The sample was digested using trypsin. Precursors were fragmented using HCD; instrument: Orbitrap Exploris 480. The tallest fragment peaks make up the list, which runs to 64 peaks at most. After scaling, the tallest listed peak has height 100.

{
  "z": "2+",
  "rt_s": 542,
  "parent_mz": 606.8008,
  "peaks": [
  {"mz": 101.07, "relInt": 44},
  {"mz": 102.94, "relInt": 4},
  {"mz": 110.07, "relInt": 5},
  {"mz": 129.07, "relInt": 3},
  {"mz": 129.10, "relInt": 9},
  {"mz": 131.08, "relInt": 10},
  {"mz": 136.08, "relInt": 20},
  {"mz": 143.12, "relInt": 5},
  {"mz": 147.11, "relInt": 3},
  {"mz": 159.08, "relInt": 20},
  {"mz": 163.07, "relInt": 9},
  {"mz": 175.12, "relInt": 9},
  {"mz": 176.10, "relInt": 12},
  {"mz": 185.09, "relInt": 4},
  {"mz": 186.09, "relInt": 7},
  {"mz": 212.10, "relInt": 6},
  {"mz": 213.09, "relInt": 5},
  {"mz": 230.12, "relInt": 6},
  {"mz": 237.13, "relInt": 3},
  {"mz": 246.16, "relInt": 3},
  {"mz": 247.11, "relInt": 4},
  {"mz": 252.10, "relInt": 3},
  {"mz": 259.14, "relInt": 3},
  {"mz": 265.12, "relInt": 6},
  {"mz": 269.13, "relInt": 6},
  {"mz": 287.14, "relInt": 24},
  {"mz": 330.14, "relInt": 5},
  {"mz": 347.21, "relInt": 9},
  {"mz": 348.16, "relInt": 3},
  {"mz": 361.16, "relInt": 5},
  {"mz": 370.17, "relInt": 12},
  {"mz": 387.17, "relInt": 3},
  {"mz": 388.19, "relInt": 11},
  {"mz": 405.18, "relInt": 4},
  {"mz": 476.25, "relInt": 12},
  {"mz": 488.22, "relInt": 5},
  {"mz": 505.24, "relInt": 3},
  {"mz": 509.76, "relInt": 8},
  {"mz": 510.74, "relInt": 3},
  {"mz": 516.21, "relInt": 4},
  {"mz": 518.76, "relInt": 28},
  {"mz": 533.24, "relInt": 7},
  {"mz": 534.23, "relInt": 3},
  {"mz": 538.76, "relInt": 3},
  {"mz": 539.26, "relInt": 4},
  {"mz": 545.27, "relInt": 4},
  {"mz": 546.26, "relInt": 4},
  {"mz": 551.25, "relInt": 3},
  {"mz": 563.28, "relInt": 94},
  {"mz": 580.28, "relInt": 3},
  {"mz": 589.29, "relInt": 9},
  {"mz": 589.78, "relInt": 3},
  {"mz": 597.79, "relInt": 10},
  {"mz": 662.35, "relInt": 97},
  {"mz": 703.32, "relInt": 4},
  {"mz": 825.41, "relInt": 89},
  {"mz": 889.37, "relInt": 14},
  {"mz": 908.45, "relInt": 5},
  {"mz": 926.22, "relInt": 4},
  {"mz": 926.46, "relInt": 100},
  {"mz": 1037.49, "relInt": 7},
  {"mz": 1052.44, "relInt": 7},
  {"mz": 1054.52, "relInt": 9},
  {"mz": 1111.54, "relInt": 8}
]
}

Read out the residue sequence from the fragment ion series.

Given a precursor m/z of 606.8008 and a charge of 2+, the neutral mass equals 1211.587 Da.

The y ions, taken from the C-terminus, build up from water plus a proton (19.018):
y1 175.12: +156.10 = R
y2 246.16: +71.04 = A
y3 347.21: +101.05 = T
y4 476.25: +129.04 = E
y5 563.28: +87.03 = S
y6 662.35: +99.07 = V
y7 825.41: +163.06 = Y
y8 926.46: +101.05 = T
y9 1054.52: +128.06 = Q
y10 1111.54: +57.02 = G
Mass difference, last y ion to MH+: 101.05 = T

b ladder as read from the N-terminus, with a proton (1.007) as the base:
b2 159.08: +158.07 = a gap (could be A + S, or G + T, in either order)
b3 287.14: +128.06 = Q
b4 388.19: +101.05 = T
b5 551.25: +163.06 = Y

The matched peptide is TGQTYVSETAR, calculated mass 1211.578 Da.

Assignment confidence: 99%
Fragment matches: 101.07 (immonium Q), 131.08 (a2+), 136.08 (immonium Y), 159.08 (b2+), 175.12 (y1+), 186.09 (int(GQ)), 212.10 (int(QT-H2O)), 230.12 (int(QT)), 237.13 (int(TY-CO)), 246.16 (y2+), 259.14 (a3+), 265.12 (int(TY)), 269.13 (b3-H2O+), 287.14 (b3+), 347.21 (y3+), 370.17 (b4-H2O+), 388.19 (b4+), 476.25 (y4+), 518.76 (y9-H2O++), 533.24 (b5-H2O+), 545.27 (y5-H2O+), 546.26 (y5-NH3+), 551.25 (b5+), 563.28 (y5+), 597.79 (prec-H2O++), 662.35 (y6+), 825.41 (y7+), 908.45 (y8-H2O+), 926.46 (y8+), 1037.49 (y9-NH3+), 1054.52 (y9+), 1111.54 (y10+)